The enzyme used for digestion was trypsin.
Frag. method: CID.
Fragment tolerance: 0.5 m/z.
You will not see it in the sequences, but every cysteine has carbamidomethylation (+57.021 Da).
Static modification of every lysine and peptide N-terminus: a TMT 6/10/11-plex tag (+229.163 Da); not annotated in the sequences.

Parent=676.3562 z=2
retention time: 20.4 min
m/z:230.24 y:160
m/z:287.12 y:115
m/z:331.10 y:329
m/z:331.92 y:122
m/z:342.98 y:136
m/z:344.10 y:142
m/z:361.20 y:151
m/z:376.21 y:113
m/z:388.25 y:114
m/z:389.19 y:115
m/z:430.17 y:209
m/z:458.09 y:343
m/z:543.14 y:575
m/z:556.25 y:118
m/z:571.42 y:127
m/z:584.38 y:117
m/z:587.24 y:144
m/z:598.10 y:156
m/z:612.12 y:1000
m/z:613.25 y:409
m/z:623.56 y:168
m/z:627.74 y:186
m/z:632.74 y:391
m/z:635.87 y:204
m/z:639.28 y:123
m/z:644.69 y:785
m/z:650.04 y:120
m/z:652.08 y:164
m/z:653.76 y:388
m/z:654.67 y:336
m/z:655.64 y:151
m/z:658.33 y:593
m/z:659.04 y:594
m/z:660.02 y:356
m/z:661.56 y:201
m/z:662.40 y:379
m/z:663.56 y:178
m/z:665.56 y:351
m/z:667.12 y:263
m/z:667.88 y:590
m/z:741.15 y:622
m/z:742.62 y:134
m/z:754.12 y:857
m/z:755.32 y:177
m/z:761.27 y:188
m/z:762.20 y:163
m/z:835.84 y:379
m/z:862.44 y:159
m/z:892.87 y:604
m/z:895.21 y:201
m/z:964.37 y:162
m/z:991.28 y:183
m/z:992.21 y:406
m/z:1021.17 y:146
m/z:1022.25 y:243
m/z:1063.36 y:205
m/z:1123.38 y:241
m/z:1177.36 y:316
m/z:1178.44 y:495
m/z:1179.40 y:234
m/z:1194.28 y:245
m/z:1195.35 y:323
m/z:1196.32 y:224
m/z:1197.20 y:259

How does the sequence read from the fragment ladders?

A precursor at m/z 676.3562 with charge 2+ means a neutral mass of 1350.698 Da.

Take water plus a proton (19.018) as the start and read the y series from the C-terminus:
y ion 361.20: +342.18 = possibly R + W (order not shown)
y ion 754.12: +392.92 = a gap, left open
y ion 964.37: +210.25 = possibly L/I + P (order not shown)
y ion 1021.17: +56.80 = G
End of the y ladder to MH+: 330.54 = T with the terminal +229.16

Take a proton (1.007) as the start and read the b series from the N-terminus:
b1 331.10: +330.09 = T with the terminal +229.16
b2 388.25: +57.15 = G
b4 598.10: +209.85 = possibly L/I + P (order not shown)
b5 761.27: +163.17 = Y
b6 862.44: +101.17 = T
b7 991.28: +128.84 = E
b ion 1177.36: +186.08 = possibly W, or A + D, or E + G, or S + V (order not shown)
Remaining mass between the last b ion and MH+ - H2O: 156.33 = R

Reading, N- to C-terminus: TG<209.85>YTE<186.08>R (unresolved stretches are given as masses).

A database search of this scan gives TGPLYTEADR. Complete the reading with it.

209.85 Da is PL, whose residues add up to 210.137.
186.08 Da is AD, whose residues add up to 186.064.
Its calculated mass is 1350.698 Da, and the precursor gives 1350.698.

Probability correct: 99%
Annotated peaks:
y3 361.20
y6 754.12
y8 964.37
y9 1021.17
b1 331.10
b2 388.25
b4 598.10
b5 761.27
b6 862.44
b7 991.28
b9 1177.36
y3-H2O 342.98
parent-H2O 2+ 667.12
y6 13C 755.32